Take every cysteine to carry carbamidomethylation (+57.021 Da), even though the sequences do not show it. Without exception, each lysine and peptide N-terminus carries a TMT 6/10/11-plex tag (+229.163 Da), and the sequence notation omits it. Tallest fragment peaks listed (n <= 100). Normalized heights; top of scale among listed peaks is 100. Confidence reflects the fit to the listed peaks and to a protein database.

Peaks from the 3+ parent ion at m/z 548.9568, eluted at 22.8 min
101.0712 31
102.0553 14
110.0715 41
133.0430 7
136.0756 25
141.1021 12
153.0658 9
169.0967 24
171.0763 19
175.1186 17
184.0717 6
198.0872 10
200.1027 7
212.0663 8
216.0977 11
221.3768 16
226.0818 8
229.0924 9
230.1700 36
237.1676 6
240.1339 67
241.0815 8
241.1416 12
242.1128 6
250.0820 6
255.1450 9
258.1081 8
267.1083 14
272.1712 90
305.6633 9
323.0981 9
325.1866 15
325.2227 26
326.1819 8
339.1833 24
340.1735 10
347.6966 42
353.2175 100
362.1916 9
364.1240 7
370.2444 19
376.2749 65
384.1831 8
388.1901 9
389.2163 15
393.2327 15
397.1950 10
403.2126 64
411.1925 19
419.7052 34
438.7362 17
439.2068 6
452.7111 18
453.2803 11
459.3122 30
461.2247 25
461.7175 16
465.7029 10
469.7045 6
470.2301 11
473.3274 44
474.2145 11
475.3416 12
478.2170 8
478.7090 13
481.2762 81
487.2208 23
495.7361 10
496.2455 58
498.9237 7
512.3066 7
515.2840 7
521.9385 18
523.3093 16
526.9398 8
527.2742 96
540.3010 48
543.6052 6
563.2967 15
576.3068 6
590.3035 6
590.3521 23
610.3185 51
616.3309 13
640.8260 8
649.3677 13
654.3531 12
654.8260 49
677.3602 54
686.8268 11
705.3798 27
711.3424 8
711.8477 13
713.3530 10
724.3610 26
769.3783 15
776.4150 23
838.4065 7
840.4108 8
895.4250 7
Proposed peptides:
1) FENM(ox)GAQM(ox)VK | 0.85
Calculated monoisotopic mass: 1643.8417 Da | From protein: Chaperonin GroEL (groL, A0A6P1ZMB9) | Residues: 65-74 | Neutral mass: 1643.849 Da | Residues the ladder does not order: F1-A6, Q7-M8
Marked peaks: Q immonium 101.0712; E immonium 102.0553; intact tag 230.1700; y1 376.2749; y2 475.3416; b6 895.4250

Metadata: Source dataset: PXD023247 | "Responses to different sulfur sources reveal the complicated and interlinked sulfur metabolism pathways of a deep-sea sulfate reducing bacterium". Biological source: Oceanidesulfovibrio marinus. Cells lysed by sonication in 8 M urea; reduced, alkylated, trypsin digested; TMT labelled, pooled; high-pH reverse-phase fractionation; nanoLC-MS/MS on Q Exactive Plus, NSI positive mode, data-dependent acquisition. Sample details: run type: fraction series; strain: CS1; material: cells. Enzymatic digestion was performed using trypsin. Instrument: Q Exactive Plus; fragmentation: HCD.